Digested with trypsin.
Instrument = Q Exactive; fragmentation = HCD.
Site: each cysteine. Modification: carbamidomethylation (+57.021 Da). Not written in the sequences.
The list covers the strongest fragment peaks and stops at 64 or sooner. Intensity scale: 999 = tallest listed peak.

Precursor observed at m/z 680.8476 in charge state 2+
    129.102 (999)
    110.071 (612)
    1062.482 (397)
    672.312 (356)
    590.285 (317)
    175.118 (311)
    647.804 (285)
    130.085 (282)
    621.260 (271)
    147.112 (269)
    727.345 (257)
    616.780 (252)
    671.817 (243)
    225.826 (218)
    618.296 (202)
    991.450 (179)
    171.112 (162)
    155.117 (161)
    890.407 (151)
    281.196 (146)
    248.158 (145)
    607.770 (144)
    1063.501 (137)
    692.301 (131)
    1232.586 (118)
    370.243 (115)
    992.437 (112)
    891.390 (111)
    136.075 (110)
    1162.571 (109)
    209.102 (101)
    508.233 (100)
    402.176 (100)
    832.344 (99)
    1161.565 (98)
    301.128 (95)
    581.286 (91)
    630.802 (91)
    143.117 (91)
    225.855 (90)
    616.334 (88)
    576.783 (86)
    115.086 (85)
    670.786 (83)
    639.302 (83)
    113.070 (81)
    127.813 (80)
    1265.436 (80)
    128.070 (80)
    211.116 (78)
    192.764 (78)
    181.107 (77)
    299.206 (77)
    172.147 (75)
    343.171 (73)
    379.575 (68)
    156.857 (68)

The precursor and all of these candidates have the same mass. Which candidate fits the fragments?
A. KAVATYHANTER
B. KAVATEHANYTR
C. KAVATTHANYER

Pick A, KAVATYHANTER. Count of matched b and y ions: 11 for A, 9 for B and 9 for C.

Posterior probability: 0.99
Identified fragments: immonium H = 110.071 | y9 = 1062.482 | y5 = 590.285 | y1 = 175.118 | y6 = 727.345 | y8 = 991.450 | y7 = 890.407 | b3-H2O = 281.196 | y11 = 1232.586 | b4 = 370.243 | immonium Y = 136.075 | y10 isotope = 1162.571 | TYH internal = 402.176 | y10 = 1161.565 | y10^2+ = 581.286 | b6-H2O = 616.334 | b3 = 299.206 | a2 = 172.147